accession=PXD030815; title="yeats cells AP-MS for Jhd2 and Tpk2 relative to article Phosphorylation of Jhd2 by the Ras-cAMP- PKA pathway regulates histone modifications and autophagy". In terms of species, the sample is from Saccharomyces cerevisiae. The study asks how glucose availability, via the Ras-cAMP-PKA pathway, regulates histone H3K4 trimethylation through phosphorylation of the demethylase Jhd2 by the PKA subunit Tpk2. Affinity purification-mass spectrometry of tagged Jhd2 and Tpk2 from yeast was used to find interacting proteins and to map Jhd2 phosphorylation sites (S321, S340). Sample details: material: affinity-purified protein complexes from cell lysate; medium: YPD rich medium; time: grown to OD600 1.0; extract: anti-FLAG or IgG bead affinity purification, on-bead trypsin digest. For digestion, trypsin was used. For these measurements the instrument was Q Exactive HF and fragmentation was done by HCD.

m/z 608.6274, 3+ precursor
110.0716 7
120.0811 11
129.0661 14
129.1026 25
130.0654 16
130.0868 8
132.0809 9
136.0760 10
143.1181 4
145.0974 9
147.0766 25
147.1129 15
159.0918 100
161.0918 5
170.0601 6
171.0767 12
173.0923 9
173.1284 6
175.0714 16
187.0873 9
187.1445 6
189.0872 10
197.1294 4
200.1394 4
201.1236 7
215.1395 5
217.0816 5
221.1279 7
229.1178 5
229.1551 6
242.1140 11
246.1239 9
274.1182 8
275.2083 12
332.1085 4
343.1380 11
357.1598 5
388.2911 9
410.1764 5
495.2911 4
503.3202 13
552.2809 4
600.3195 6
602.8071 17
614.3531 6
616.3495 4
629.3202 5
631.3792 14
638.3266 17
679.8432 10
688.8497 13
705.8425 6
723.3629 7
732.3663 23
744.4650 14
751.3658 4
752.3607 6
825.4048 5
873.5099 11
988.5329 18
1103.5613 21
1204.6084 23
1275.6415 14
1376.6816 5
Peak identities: 147.1129 (y1 +K), 275.2083 (y2 +K), 388.2911 (y3 +I), 503.3202 (y4 +D), 631.3792 (y5 +Q), 744.4650 (y6 +L), 873.5099 (y7 +E), 988.5329 (y8 +D), 1103.5613 (y9 +D), 552.2809 (y9²⁺), 1204.6084 (y10 +T), 602.8071 (y10²⁺), 1275.6415 (y11 +A), 638.3266 (y11²⁺), 1376.6816 (y12 +T), 688.8497 (y12²⁺), 732.3663 (y13²⁺ +S), 825.4048 (y14²⁺ +W), 175.0714 (b2 +SS), 129.1026 (y1-H2O), 130.0868 (y1-NH3), 614.3531 (y5-NH3), 629.3202 (y11-H2O²⁺), 679.8432 (y12-H2O²⁺), 723.3629 (y13-H2O²⁺), 343.1380 (b3-H2O), 147.0766 (a2), 145.0974 (internal TA-CO), 161.0918 (internal ST-CO), 171.0767 (internal ST-H2O), 173.0923 (internal TA), 189.0872 (internal ST), 201.1236 (internal DI-CO), 217.0816 (internal TD), 229.1178 (internal DI), 246.1239 (internal SW-CO), 274.1182 (internal SW), 332.1085 (internal TDD), 159.0918 (immonium W)
Shortlist:
#1 SSWSTATDDELQDIKK (99%)
Theoretical neutral mass: 1822.8585 Da
Intensity explained: 76%
Cleavages seen: 14 of 15
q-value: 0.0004
From protein: Acetyl-coenzyme A synthetase 1 (ACS1, Q01574)
Position in protein: 628-643
Measured neutral mass: 1822.860 Da
Stretches of unproven order: none